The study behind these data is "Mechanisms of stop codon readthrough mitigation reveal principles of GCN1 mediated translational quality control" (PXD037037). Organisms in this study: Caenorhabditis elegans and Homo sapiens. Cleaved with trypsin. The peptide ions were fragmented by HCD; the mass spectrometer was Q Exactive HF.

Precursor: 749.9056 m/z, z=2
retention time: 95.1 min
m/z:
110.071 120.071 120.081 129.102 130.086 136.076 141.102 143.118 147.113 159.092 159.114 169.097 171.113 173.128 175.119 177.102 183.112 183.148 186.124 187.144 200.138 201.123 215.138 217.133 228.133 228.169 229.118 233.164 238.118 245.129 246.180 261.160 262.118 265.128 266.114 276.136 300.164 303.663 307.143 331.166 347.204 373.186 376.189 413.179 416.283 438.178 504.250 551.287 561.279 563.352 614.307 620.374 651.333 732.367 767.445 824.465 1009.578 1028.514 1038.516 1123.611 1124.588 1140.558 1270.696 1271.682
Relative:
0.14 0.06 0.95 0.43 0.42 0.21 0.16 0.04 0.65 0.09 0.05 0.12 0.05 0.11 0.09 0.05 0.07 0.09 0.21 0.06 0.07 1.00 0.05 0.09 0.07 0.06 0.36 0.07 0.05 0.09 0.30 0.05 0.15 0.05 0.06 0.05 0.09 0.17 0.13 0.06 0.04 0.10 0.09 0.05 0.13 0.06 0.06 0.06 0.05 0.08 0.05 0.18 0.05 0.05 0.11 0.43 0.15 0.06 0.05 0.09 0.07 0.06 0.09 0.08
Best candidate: DIFNK(cam)GFGFGLVK
Chance of being right: 0.90
PTMs: carbamidomethylation on K5
Elemental formula: C72H107N17O18
Mass error: -0.9 ppm
Bonds covered: 11 of 12
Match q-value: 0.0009
Source protein: Non-selective voltage-gated ion channel VDAC2 (VDAC2, P45880)
Residues: 27-39
Species: Homo sapiens
Neutral mass: 1497.797 Da
Order not shown by the fragments: D1-I2
Peaks accounted for:
| m/z | ion |
|---|---|
| 201.12 | a2 |
| 120.08 | imm(F) |
| 147.11 | y1 |
| 129.10 | y1-H2O |
| 824.47 | y8 |
| 130.09 | y1-NH3 |
| 229.12 | b2 |
| 246.18 | y2 |
| 620.37 | y6 |
| 1009.58 | y9 |
| 262.12 | int FN |
| 416.28 | y4 |
| 767.45 | y7 |
| 1270.70 | y11 |
| 1123.61 | y10 |
| 376.19 | b3 |
| 300.16 | int NK(cam) |
| 563.35 | y5 |
| 233.16 | int IF-CO |
| 228.17 | y2-H2O |
| 1140.56 | b10 |
| 732.37 | b6 |
| 171.11 | int GL |
| 261.16 | int IF |
| 143.12 | int GL-CO |